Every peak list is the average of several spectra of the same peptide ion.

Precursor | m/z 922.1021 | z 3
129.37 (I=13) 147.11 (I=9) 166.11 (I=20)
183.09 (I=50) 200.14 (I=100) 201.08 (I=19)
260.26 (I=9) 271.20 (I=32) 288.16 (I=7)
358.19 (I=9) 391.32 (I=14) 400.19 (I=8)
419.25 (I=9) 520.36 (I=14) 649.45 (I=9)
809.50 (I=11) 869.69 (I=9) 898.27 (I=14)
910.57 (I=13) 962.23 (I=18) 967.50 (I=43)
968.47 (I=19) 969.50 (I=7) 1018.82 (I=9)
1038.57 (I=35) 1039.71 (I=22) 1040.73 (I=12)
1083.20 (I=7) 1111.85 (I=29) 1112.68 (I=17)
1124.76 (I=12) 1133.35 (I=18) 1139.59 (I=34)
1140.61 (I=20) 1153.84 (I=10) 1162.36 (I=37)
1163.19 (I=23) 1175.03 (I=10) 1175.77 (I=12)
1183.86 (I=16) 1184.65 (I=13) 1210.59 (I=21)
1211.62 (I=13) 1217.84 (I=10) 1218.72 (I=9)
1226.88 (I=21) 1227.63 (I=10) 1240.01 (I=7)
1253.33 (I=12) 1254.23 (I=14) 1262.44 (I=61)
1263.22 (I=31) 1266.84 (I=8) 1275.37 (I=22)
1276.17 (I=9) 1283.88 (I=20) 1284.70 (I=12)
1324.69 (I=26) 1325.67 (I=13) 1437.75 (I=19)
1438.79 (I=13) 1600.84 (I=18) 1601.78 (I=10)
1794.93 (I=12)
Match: AQAETGEIK[Acetyl]GHYLNATAGTC[Carbamidomethyl]EEMIK (confidence 99%)
Mods: acetylation on K9 and carbamidomethylation on C20 | Elemental formula: C116H186N32O42S2 | Theoretical neutral mass: 2763.2844 Da | Intensity explained: 51% | From protein: Ribulose bisphosphate carboxylase large chain (rbcL, P00874) | Position in protein: 228-252 | Residues the ladder does not order: A1-Q2, T5-K9
Peak identities: y1+ (147.11), b2-NH3+ (183.09), b2+ (200.14), y2+ (260.26), b3+ (271.20), y3+ (391.32), b4+ (400.19), y4+ (520.36), y5+ (649.45), y6+ (809.50), y15++ (869.69), y16++ (898.27), y7+ (910.57), y8+ (967.50), y8+ isotope (968.47), y9+ (1038.57), y10+ (1139.59), y10+ isotope (1140.61), y11+ (1210.59), y11+ isotope (1211.62), b23++ (1253.33), y12+ (1324.69), y12+ isotope (1325.67), y13+ (1437.75), y13+ isotope (1438.79), y14+ (1600.84), y14+ isotope (1601.78), y16+ (1794.93)

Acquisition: Species sampled: Zea mays. Fragmentation | HCD. Fragment m/z values are accurate only to about 0.5.